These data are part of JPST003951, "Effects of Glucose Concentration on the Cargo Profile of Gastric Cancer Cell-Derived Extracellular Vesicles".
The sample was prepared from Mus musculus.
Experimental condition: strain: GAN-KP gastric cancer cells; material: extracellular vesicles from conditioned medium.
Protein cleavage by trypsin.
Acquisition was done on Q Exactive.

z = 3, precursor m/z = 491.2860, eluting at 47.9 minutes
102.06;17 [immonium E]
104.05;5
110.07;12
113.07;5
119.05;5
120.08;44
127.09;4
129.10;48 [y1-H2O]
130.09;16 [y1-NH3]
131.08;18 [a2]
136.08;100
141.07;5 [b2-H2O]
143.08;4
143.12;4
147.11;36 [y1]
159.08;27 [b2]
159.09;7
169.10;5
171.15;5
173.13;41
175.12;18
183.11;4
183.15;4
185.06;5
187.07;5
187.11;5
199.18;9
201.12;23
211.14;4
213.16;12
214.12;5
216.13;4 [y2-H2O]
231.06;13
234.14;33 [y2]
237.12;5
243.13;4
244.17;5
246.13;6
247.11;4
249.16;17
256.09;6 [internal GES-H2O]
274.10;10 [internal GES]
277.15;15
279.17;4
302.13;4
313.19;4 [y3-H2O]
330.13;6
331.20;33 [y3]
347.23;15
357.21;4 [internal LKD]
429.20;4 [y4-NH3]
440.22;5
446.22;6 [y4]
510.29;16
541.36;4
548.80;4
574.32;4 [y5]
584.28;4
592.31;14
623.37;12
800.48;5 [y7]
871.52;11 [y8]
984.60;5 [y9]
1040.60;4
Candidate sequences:
1) TGESILALLKDPSK [99%]
Mods: none | Precursor error: +4.6 ppm | Backbone bonds with an ion: 9 of 13 | Species: Mus musculus | Precursor neutral mass: 1470.836 Da